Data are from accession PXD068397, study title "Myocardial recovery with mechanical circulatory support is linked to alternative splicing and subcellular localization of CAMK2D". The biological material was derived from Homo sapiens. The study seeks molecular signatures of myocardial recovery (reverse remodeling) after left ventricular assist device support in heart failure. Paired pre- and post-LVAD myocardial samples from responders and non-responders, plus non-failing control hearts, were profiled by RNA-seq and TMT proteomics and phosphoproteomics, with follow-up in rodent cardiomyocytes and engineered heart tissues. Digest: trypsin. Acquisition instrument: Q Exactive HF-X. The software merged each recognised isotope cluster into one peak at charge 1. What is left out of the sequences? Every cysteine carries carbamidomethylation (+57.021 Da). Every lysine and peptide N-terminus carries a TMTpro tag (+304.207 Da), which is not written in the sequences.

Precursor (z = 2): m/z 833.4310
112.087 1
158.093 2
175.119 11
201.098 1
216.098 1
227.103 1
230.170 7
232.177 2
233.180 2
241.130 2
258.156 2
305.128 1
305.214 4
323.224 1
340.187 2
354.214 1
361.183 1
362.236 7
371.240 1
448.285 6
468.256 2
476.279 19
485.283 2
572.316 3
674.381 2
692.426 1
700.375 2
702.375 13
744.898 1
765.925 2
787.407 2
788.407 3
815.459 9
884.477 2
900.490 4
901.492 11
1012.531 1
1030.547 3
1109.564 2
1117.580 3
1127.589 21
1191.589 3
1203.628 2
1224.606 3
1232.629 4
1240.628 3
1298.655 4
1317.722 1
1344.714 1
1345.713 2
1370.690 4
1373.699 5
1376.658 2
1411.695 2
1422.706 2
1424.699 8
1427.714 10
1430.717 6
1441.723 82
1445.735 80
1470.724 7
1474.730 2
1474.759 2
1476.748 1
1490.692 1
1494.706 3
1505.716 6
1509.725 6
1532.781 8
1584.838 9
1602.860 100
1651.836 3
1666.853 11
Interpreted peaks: {"175.119": "y1+", "362.236": "b1+", "476.279": "b2+", "702.375": "b4+", "815.459": "b5+", "1030.547": "b7+", "1117.580": "b8+", "1344.714": "b10+", "158.093": "y1-NH3+", "258.156": "y2-CH4SO+", "305.128": "y2-NH3+", "371.240": "y3-CH4SO+", "485.283": "y4-CH4SO+", "572.316": "y5-CH4SO+", "700.375": "y6-CH4SO+", "787.407": "y7-CH4SO+", "900.490": "y8-CH4SO+", "1240.628": "y11-CH4SO+", "884.477": "b6-H2O+", "1012.531": "b7-H2O+", "1474.730": "b11-NH3+", "448.285": "a2+", "674.381": "a4+", "112.087": "Imm-R-NH3", "305.214": "cleaved tag", "1345.713": "b10+ isotope"}
Call: GNPELSQSNLM(ox)R (90%)
Modified residues: oxidation on M11
Molecular formula: C62[13C]7H117N19[15N]2O24S
Precursor mass error: -0.1 ppm
Explained intensity: 20%
Cleavages seen: 8 of 11
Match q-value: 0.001
Protein match: Iron-sulfur cluster transfer protein NUBPL (NUBPL, Q8TB37)
Taxon: Homo sapiens
Observed mass: 1664.847 Da